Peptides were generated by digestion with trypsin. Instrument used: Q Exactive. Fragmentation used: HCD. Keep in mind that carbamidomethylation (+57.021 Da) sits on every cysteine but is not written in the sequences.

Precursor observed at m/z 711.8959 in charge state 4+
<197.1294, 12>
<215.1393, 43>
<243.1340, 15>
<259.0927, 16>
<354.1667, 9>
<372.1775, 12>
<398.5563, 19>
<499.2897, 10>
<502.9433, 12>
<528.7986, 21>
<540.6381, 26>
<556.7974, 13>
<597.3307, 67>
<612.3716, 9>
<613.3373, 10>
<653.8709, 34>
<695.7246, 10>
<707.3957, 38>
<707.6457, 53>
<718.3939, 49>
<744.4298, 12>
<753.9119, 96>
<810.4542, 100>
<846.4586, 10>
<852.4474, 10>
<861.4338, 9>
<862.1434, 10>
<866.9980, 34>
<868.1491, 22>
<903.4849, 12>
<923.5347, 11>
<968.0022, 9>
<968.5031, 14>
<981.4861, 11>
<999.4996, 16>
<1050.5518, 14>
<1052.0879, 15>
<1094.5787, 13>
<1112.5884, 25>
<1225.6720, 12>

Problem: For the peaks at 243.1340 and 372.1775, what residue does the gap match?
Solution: The step is 129.0435; glutamate (E) has residue mass 129.0426 and matches it.

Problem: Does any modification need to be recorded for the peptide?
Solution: None to report.

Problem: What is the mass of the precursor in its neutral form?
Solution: Evaluating 4 × (m/z − 1.00728) gives 2843.554 Da.

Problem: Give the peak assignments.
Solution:
528.7986: y9++
597.3307: y10++
398.5563: y10+++
653.8709: y11++
718.3939: y12++
753.9119: y13++
502.9433: y13+++
810.4542: y14++
540.6381: y14+++
866.9980: y15++
923.5347: y16++
1052.0879: y18++
744.4298: y19+++
868.1491: y22+++
243.1340: b2+
372.1775: b3+
999.4996: b8+
1112.5884: b9+
556.7974: b9++
1225.6720: b10+
613.3373: b10++
1094.5787: b19++
354.1667: b3-H2O+
852.4474: b7-H2O+
981.4861: b8-H2O+
215.1393: a2+
707.3957: p-H2O++++
707.6457: p-NH3++++
259.0927: EE internal
499.2897: ELKQ internal

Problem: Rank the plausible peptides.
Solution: EIEELKQELILAEIHNGVEQVRVR (99%)

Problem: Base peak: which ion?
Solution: Assignment for m/z 810.4542: y14++, i.e. the last 14 residues (LAEIHNGVEQVRVR), charge 2+.

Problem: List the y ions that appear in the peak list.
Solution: y9, y10, y11, y12, y13, y14, y15, y16, y18, y19 and y22.

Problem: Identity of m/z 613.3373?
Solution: That peak, m/z 613.3373, is b10++: the first 10 residues (EIEELKQELI), charge 2+.